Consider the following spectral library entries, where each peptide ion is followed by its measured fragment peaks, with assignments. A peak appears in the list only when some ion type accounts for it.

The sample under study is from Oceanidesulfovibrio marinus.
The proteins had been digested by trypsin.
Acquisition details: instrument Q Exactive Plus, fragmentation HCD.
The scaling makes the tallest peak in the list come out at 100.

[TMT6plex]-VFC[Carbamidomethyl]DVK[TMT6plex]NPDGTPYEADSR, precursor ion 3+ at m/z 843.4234
mz 158.092 intens 2 y1-17
mz 175.119 intens 7 y1
mz 230.170 intens 21 cleaved tag
mz 245.124 intens 3 y2-17
mz 262.150 intens 100 y2
mz 301.243 intens 7 a1
mz 329.238 intens 14 b1
mz 377.177 intens 2 y3
mz 448.214 intens 7 y4
mz 476.306 intens 3 b2
mz 576.228 intens 3 PYEAD internal
mz 604.349 intens 9 b6(2+)
mz 661.369 intens 18 b7(2+)
mz 709.893 intens 2 b8(2+)
mz 751.364 intens 17 b4
mz 767.409 intens 35 b9(2+)
mz 795.919 intens 3 b10(2+)
mz 837.749 intens 10 precursor-17(3+)
mz 839.911 intens 2 y13(2+)
mz 846.444 intens 9 b11(2+)
mz 850.427 intens 2 b5
mz 889.448 intens 14 y14(2+)
mz 995.442 intens 21 y9
mz 1026.967 intens 2 y16(2+)
mz 1041.027 intens 4 b14(2+)
mz 1076.539 intens 2 b15(2+)
mz 1100.511 intens 5 y17(2+)
mz 1125.547 intens 3 b16-17(2+)
mz 1134.056 intens 24 b16(2+)
mz 1207.524 intens 6 y11
mz 1321.554 intens 3 y12
mz 1321.726 intens 2 b7
Est. probability: 99%

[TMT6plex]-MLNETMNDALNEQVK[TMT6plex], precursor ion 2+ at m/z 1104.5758
mz 230.170 intens 74 cleaved tag
mz 244.093 intens 4 NE internal
mz 333.215 intens 17 a1
mz 361.210 intens 50 b1
mz 376.275 intens 100 y1
mz 446.300 intens 6 a2
mz 474.294 intens 34 b2
mz 475.344 intens 32 y2
mz 586.378 intens 5 y3-17
mz 588.337 intens 23 b3
mz 603.402 intens 32 y3
mz 689.384 intens 10 a4
mz 717.380 intens 35 b4
mz 732.445 intens 16 y4
mz 790.435 intens 5 a5
mz 818.426 intens 22 b5
mz 846.487 intens 26 y5
mz 921.474 intens 4 a6
mz 949.464 intens 11 b6
mz 959.570 intens 13 y6
mz 1030.608 intens 54 y7
mz 1063.509 intens 13 b7
mz 1095.568 intens 39 precursor-18(2+)
mz 1096.063 intens 94 precursor-17(2+)
mz 1145.637 intens 9 y8
mz 1161.512 intens 4 b8-17
mz 1178.538 intens 49 b8
mz 1249.575 intens 17 b9
mz 1259.677 intens 15 y9
mz 1362.658 intens 15 b10
mz 1390.715 intens 12 y10
mz 1476.708 intens 8 b11
mz 1491.767 intens 17 y11
mz 1605.744 intens 13 b12
mz 1620.804 intens 5 y12
mz 1733.806 intens 9 b13
mz 1734.845 intens 15 y13
mz 1832.874 intens 14 b14
mz 1847.927 intens 6 y14
Est. probability: 99%

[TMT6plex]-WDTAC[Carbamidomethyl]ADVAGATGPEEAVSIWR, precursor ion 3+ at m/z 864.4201
mz 133.043 intens 26 imm C(cam)
mz 155.081 intens 9 GP internal
mz 159.091 intens 6 imm W
mz 173.092 intens 8 TA internal
mz 175.119 intens 23 y1
mz 187.072 intens 6 AD internal
mz 187.108 intens 10 VS internal
mz 212.103 intens 9 GAT-18 internal
mz 227.103 intens 14 PE internal
mz 228.134 intens 6 VAG internal
mz 230.113 intens 9 GAT internal
mz 230.170 intens 16 cleaved tag
mz 284.124 intens 6 GPE internal
mz 301.151 intens 7 AGAT internal
mz 347.102 intens 39 C[Carbamidomethyl]AD internal
mz 356.145 intens 10 PEE internal
mz 361.198 intens 32 y2
mz 416.249 intens 6 b1
mz 427.182 intens 7 PEEA internal
mz 474.283 intens 8 y3
mz 531.275 intens 12 b2
mz 543.782 intens 17 y9(2+)
mz 561.314 intens 39 y4
mz 632.324 intens 13 b3
mz 660.383 intens 16 y5
mz 703.361 intens 54 b4
mz 731.420 intens 23 y6
mz 860.464 intens 17 y7
mz 934.429 intens 13 b6
mz 1049.456 intens 100 b7
mz 1086.558 intens 55 y9
mz 1143.580 intens 62 y10
mz 1148.523 intens 22 b8
mz 1219.560 intens 18 b9
mz 1244.627 intens 30 y11
mz 1276.581 intens 9 b10
mz 1315.667 intens 6 y12
mz 1347.624 intens 8 b11
mz 1354.674 intens 6 y13-18
mz 1372.686 intens 26 y13
mz 1443.723 intens 11 y14
Est. probability: 99%